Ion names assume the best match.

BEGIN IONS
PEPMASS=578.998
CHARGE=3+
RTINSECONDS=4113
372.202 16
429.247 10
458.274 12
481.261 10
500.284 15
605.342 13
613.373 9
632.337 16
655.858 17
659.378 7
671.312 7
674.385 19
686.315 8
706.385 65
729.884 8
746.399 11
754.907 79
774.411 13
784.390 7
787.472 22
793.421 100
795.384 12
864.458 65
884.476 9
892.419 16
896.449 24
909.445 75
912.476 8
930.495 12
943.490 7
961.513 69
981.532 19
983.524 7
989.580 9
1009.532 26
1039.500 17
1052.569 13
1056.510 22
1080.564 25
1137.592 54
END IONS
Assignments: 754.907 (y14²⁺); 706.385 (y13²⁺); 1009.532 (b9); 981.532 (a9); 655.858 (y12²⁺); 500.284 (y5); 746.399 (y14-NH3²⁺); 429.247 (y4); 613.373 (y6); 912.476 (b8); 686.315 (internal PTSDRE)
Call: ILPTSDREPLLAGPQK
P(correct): 50%
Other candidates: ILPTSDREPLIAGPQK (50%)
Leucine and isoleucine cannot be told apart here.

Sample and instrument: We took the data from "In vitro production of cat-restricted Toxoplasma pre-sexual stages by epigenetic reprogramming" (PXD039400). The study covers Homo sapiens and Toxoplasma gondii RH. Experimental condition: strain: RH AP2XII-1 mAID / AP2XI-2 mAID; material: infected human foreskin fibroblast cells; genotype: AP2XII-1 and AP2XI-2 conditional double knockdown (auxin-inducible degron); treatment: indole-3-acetic acid (AP2 depletion); time: 48 h; medium: DMEM with 10% fetal bovine serum. Proteolysis: trypsin. The instrument in this experiment was Q Exactive HF.